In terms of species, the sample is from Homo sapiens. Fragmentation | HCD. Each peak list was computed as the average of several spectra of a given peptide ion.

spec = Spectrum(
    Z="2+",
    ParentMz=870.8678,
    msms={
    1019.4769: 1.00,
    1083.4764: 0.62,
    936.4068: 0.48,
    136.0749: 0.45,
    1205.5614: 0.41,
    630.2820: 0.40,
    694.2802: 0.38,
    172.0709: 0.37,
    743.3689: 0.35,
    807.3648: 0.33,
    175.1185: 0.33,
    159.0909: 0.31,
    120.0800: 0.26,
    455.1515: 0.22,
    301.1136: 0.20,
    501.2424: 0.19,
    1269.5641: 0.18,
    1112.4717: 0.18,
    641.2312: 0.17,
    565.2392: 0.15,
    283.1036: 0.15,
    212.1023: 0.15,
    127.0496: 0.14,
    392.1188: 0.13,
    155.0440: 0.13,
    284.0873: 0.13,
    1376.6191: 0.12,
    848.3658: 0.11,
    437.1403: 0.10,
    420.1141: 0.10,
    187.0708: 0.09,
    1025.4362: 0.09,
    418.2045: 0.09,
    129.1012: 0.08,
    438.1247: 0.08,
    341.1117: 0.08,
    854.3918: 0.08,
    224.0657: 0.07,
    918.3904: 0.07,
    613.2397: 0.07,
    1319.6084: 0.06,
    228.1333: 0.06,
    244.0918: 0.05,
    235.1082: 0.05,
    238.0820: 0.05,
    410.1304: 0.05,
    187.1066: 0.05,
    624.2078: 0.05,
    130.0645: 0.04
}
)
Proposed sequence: GNEGNWFEIEM[Oxidation]NER (very high)
Modifications: oxidation on M11 | Elemental formula: C73H105N21O27S | Calculated monoisotopic mass: 1739.7209 Da | Explained intensity: 77% | Cleavages seen: 10 of 13 | Protein match: Desmoglein-1 (DSG1, Q02413) | Residues: 312-325 | Order not fixed by the main ion series: G1-N2, G4-N5, N12-E13
What each peak is: 175.12 = y1; 418.20 = y3; 565.24 = y4; 694.28 = y5; 807.36 = y6; 936.41 = y7; 1083.48 = y8; 1269.56 = y9; 172.07 = b2; 301.11 = b3; 501.24 = y4-CH4SO; 630.28 = y5-CH4SO; 743.37 = y6-CH4SO; 918.39 = y7-H2O; 1019.48 = y8-CH4SO; 1205.56 = y9-CH4SO; 1319.61 = y10-CH4SO; 1376.62 = y11-CH4SO; 155.04 = b2-NH3; 283.10 = b3-H2O; 284.09 = b3-NH3; 341.11 = b4-NH3; 455.15 = b5-NH3; 641.23 = b6-NH3; 187.07 = int. EG; 244.09 = int. NE; 120.08 = immonium F; 159.09 = immonium W